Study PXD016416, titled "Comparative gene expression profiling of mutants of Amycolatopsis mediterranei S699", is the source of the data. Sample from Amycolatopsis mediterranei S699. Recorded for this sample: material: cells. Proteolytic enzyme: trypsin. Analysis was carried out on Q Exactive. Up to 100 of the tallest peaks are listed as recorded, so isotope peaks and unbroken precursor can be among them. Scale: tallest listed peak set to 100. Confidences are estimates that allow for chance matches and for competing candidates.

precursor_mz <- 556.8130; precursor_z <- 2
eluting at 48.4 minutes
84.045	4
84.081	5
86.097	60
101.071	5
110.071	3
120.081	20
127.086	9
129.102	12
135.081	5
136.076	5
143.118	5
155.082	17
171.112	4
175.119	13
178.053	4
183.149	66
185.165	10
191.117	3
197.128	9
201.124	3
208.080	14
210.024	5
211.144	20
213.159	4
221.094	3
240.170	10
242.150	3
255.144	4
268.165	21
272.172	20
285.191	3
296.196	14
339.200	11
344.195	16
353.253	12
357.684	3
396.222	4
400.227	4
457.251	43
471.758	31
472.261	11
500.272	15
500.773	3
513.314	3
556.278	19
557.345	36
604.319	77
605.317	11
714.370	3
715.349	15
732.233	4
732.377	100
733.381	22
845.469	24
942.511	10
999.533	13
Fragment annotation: 175.12: y(1), 272.17: y(2), 400.23: y(3), 457.25: y(4), 604.32: y(5), 732.38: y(6), 845.47: y(7), 942.51: y(8), 471.76: y(8)²⁺, 999.53: y(9), 500.27: y(9)²⁺, 171.11: b(2), 268.17: b(3), 255.14: y(2)-NH3, 715.35: y(6)-NH3, 143.12: a(2), 240.17: a(3), 127.09: int. GP-CO, 155.08: int. GP, 183.15: int. PI-CO, 211.14: int. PI, 242.15: int. IQ, 339.20: int. PIQ, 396.22: int. GPIQ, 84.05: imm. Q-NH3, 86.10: imm. L/I, 101.07: imm. Q, 120.08: imm. F, 472.26: y(8)²⁺ 13C, 500.77: y(9)²⁺ 13C, 605.32: y(5) 13C, 733.38: y(6) 13C
Rank 1: LGPIQFGQPR 99%
Elemental formula: C51H81N15O13; Precursor error: -2.1 ppm; Share of listed intensity explained: 77%; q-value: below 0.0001; Protein match: Cytochrome P450 (RAM_03255, A0A9R0NR85); Organism: Amycolatopsis mediterranei; Neutral mass: 1111.611 Da; Order taken from the database: none